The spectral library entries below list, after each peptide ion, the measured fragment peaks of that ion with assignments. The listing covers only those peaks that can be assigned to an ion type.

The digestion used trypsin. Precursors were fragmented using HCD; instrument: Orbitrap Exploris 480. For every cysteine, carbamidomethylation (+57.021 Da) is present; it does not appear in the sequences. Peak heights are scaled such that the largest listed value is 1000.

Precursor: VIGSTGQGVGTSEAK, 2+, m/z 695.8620
(129.102 62) y1-H2O
(130.086 25) y1-NH3
(145.061 20) int(GS)
(147.113 65) y1
(171.113 45) int(IG)
(185.165 1000) a2
(186.087 19) int(GQ)
(189.087 18) int(ST)
(200.140 22) y2-H2O
(213.160 298) b2
(218.149 93) y2
(258.146 22) int(IGS)
(270.181 117) b3
(287.136 20) int(TGQ)
(347.195 19) y3
(357.214 24) b4
(434.225 86) y4
(440.250 20) b5-H2O
(508.751 41) y11-H2O++
(535.274 57) y5
(574.287 23) y6-H2O
(580.781 22) y13-H2O++
(592.293 370) y6
(637.325 28) y14-H2O++
(646.325 34) y14++
(691.359 93) y7
(730.367 19) y8-H2O
(748.383 392) y8
(858.429 28) y9-H2O
(859.413 63) y9-NH3
(876.437 59) y9
(916.436 27) y10-NH3
(933.463 345) y10
(1017.489 25) y11-NH3
(1034.512 210) y11
(1121.544 116) y12
(1160.548 101) y13-H2O
(1178.563 859) y13
(1291.658 30) y14
ID confidence: 99%

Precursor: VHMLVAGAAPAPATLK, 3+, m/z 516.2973
(129.066 37) int(AG)
(129.102 62) y1-H2O
(130.086 51) y1-NH3
(141.103 323) int(AP-CO)
(147.113 109) y1
(169.098 332) int(AP)
(237.135 147) b2
(252.136 90) int(PAT-H2O)
(260.197 57) y2
(265.171 72) y5++
(269.108 42) int(HM)
(270.143 137) int(PAT)
(326.184 41) b6++
(340.701 91) y7-NH3++
(349.216 412) y7++
(354.699 39) b7++
(361.245 96) y3
(368.174 340) b3
(382.190 45) int(HML)
(383.230 81) int(PATL)
(432.279 35) y4
(438.237 70) int(PAPAT)
(453.264 32) a4
(481.257 267) b4
(511.325 112) y5-H2O
(529.333 1000) y5
(551.319 56) int(PAPATL)
(580.330 210) b5
(600.374 194) y6
(651.366 94) b6
(679.414 63) y7-H2O
(697.424 929) y7
(708.387 529) b7
(768.456 71) y8
(779.421 371) b8
(850.464 63) b9
ID confidence: 99%